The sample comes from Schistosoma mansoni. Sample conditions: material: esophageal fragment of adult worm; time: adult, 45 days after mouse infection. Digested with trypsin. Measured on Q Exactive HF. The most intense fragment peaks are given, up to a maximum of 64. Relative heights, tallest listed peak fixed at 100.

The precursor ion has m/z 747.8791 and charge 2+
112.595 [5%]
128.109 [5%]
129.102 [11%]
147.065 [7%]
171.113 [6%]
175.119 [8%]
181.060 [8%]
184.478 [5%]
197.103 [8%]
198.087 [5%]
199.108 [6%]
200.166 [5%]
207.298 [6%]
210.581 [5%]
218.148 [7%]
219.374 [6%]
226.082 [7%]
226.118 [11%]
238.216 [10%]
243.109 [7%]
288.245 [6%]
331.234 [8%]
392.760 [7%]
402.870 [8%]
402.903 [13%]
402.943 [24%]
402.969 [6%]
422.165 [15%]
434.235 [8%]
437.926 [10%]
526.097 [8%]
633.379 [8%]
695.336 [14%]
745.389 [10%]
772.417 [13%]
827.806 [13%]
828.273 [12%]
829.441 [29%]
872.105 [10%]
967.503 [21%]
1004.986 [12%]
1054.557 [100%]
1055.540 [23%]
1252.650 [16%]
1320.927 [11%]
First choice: QNPTPQGPTINEAK, 90%
Chemical formula: C63H103N19O23; Matched intensity: 35%; Bonds covered: 5 of 13; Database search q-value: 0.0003; Organism: Schistosoma mansoni; Observed mass: 1493.744 Da
Assigned peaks:
m/z 129.102: y1-H2O
m/z 218.148: y2
m/z 226.082: b2-NH3
m/z 243.109: b2
m/z 772.417: y7
m/z 829.441: y8
m/z 1054.557: y10
m/z 1252.650: y12